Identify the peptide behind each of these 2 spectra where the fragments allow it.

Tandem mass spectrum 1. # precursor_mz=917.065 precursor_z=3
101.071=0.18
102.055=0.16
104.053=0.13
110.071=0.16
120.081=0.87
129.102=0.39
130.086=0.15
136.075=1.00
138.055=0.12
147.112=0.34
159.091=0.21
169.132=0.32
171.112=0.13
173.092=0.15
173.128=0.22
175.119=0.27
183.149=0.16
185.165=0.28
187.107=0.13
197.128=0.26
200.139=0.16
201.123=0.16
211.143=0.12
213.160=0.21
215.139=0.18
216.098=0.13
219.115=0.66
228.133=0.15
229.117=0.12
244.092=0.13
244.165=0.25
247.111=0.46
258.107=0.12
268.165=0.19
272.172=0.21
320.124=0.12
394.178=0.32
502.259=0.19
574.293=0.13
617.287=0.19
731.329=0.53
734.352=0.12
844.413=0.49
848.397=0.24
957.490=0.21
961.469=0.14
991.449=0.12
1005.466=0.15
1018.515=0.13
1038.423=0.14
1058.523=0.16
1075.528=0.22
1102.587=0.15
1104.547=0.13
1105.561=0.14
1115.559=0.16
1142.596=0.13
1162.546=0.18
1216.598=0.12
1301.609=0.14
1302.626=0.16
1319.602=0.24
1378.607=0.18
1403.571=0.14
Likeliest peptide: no peptide assigned
Observed mass: 2748.173 Da

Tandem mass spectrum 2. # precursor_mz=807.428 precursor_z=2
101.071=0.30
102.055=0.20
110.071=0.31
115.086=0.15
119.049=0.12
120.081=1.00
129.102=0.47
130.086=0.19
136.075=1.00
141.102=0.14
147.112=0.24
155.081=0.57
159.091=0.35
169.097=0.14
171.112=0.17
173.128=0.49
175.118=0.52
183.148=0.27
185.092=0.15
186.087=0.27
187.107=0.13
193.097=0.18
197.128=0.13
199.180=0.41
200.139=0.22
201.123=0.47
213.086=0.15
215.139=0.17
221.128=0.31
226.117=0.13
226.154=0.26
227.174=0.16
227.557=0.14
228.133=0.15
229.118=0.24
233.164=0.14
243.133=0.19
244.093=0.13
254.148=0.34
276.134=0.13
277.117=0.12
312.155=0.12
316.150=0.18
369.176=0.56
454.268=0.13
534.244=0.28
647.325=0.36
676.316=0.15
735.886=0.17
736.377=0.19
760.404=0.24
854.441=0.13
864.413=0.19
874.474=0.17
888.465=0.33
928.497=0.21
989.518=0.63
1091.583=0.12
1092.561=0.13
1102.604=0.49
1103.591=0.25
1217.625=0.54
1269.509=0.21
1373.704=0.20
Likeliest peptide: AAPGVDLTELLNNMR (0.70)
Observed mass: 1612.841 Da
Interpreted peaks:
102.055: Imm-E
115.086: a2
175.118: y1
534.244: y4
647.325: y5
736.377: y13^2
760.404: y6
854.441: b9
1103.591: y9

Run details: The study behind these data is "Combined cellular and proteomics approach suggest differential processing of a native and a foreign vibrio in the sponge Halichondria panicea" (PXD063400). Experimental condition: organism: Halichondria panicea; material: dissociated sponge cells. The proteins had been digested by trypsin. Acquired on Q Exactive Plus with HCD.